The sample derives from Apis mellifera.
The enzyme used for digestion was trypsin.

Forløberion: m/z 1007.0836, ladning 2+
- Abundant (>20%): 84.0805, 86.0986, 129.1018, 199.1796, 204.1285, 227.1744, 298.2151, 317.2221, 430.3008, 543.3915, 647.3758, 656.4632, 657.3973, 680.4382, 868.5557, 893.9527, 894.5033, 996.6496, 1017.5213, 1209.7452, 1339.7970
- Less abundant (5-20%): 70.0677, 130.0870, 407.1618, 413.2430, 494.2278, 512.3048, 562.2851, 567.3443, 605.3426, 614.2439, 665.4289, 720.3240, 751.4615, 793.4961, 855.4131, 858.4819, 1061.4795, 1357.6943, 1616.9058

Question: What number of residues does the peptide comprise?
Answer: 18 residues in total.

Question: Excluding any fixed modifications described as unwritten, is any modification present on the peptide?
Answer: No reportable modification.

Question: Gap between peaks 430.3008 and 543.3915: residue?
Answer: Observed 113.0907, residue mass 113.0841, matched to leucine or isoleucine (L/I).

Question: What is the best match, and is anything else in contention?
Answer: LLAVDYENVKPDILLLGK (confident, 99%)

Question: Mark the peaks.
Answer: 70.07 -> immonium P | 84.08 -> immonium K-NH3 | 86.10 -> immonium L/I | 129.10 -> y1-H2O | 130.09 -> y1-NH3 | 199.18 -> a2 | 204.13 -> y2 | 227.17 -> b2 | 298.22 -> b3 | 317.22 -> y3 | 407.16 -> int(YEN) | 430.30 -> y4 | 512.30 -> b5 | 543.39 -> y5 | 656.46 -> y6 | 665.43 -> int(PDILLL) | 751.46 -> y13^2+ | 858.48 -> y15^2+ | 868.56 -> y8 | 996.65 -> y9 | 1017.52 -> b9 | 1209.75 -> y11 | 1357.69 -> b12 | 1616.91 -> y14

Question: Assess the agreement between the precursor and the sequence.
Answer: Compared with the calculated m/z (1007.0852), the error amounts to -1.6 ppm.

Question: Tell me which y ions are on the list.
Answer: y2, y3, y4, y5, y6, y8, y9, y11, y13, y14 and y15.